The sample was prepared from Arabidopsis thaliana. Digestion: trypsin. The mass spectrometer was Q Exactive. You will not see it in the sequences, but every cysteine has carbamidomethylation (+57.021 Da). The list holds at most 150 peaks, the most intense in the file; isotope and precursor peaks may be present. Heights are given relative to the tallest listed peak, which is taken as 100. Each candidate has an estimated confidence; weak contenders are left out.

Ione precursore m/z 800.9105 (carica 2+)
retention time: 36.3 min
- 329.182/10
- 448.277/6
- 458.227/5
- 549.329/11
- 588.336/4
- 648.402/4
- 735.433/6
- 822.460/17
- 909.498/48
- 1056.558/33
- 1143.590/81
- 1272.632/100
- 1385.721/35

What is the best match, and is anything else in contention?
NTLESFSSSVTSITK - 99%

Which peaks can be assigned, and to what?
{"448.277": "y4", "549.329": "y5", "648.402": "y6", "735.433": "y7", "822.460": "y8", "909.498": "y9", "1056.558": "y10", "1143.590": "y11", "1272.632": "y12", "1385.721": "y13", "329.182": "b3", "458.227": "b4"}

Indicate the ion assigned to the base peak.
The peak at m/z 1272.632 is y12: the last 12 residues (ESFSSSVTSITK), charge 1+.